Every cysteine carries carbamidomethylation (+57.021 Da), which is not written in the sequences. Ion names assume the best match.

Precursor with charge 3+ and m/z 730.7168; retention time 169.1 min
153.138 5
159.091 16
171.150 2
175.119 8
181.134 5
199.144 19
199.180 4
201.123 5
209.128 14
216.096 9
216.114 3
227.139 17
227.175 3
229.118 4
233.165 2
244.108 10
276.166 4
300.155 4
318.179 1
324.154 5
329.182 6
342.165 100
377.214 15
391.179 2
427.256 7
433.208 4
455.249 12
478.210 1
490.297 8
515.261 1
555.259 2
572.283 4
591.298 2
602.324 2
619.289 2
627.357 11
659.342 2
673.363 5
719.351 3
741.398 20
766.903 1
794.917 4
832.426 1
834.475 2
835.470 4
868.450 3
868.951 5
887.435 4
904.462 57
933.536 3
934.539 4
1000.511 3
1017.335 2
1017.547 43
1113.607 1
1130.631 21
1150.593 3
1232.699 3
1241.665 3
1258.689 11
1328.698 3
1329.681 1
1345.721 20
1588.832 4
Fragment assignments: 175.12 = y1, 276.17 = y2, 377.21 = y3, 490.30 = y4, 627.36 = y5, 741.40 = y6, 904.46 = y7, 1017.55 = y8, 1130.63 = y9, 1258.69 = y10, 1345.72 = y11, 673.36 = y11(2+), 1588.83 = y13, 794.92 = y13(2+), 868.45 = y14(2+), 227.14 = b2, 342.17 = b3, 455.25 = b4, 602.32 = b5, 659.34 = b6, 887.44 = y7-NH3, 1000.51 = y8-NH3, 1113.61 = y9-NH3, 1241.67 = y10-NH3, 1328.70 = y11-NH3, 209.13 = b2-H2O, 324.15 = b3-H2O, 199.14 = a2, 427.26 = a4, 199.18 = internal-LI-CO, 201.12 = internal-DL-CO, 216.10 = internal-SQ, 216.11 = internal-GW-CO, 227.18 = internal-LI, 229.12 = internal-DL, 244.11 = internal-GW, 300.16 = internal-ADL, 318.18 = internal-LFG, 329.18 = internal-SQL, 391.18 = internal-FGW, 433.21 = internal-DLFG, 478.21 = internal-FGWS, 515.26 = internal-WSQL, 159.09 = imm. W, 868.95 = y14(2+) isotope
Plausible peptides:
#1 (ac)-LADLFGWSQLIYNHITTR (0.85)
#2 something else (0.15)
PTMs: acetylation on the N-terminus | Share of listed intensity explained: 91% | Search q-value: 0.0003 | Precursor neutral mass: 2189.129 Da

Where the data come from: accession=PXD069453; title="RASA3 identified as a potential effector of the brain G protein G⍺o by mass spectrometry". The sample was prepared from Mus musculus. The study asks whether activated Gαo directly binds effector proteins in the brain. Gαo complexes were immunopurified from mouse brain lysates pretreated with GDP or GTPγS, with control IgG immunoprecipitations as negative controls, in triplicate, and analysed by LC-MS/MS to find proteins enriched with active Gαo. The sample: material: whole brain lysate immunoprecipitate; treatment: anti-Gαo IP, GTPγS; dose: 100 µM nucleotide; extract: gel plug in-gel tryptic digest. Enzyme used for proteolysis: trypsin. Mass spectrometer Q Exactive Plus, fragmentation HCD.